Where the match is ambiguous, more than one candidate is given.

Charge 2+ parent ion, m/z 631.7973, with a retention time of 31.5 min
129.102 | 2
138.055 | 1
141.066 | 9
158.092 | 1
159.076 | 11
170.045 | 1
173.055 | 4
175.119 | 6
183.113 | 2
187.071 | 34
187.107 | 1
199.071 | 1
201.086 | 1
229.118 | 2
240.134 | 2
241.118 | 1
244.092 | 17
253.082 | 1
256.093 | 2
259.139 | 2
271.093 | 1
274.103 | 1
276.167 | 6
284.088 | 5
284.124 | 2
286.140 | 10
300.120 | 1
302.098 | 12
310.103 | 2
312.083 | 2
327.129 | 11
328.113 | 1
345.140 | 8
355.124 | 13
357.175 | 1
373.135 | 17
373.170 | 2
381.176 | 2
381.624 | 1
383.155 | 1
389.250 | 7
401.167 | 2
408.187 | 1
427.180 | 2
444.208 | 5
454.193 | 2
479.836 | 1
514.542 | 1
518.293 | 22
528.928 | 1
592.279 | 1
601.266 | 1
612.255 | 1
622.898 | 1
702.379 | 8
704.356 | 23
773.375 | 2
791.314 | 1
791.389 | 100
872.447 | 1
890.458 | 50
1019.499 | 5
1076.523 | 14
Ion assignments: y1-NH3 = 158.092, a2 = 159.076, int. DG = 173.055, y1 = 175.119, b2 = 187.071, int. VS = 187.107, int. EV = 229.118, b3 = 244.092, int. SAD-H2O = 256.093, y2-NH3 = 259.139, int. SAD = 274.103, y2 = 276.167, int. DGE-H2O = 284.088, int. GEV = 286.140, int. DGE = 302.098, a4 = 345.140, b4-H2O = 355.124, b4 = 373.135, int. GEVS = 373.170, y3 = 389.250, int. DGEV = 401.167, b5-H2O = 454.193, y4 = 518.293, y6 = 704.356, y7-H2O = 773.375, y7 = 791.389, y8-H2O = 872.447, y8 = 890.458, y9 = 1019.499, y10 = 1076.523
Call: ADGEVSADEITR (99%)
PTMs: none | Chemical formula: C50H83N15O23 | Precursor mass error: +1.1 ppm | Intensity explained: 84% | Cleavages seen: 9 of 11 | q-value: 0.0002 | Species: Candidatus Thiodictyon | Observed mass: 1261.580 Da

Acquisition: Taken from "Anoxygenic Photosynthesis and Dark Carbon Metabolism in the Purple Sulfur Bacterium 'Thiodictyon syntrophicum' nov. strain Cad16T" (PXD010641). Sample from Candidatus Thiodictyon syntrophicum str. Cad16. Digest: trypsin. Fragmentation was carried out by HCD, with Q Exactive as the instrument.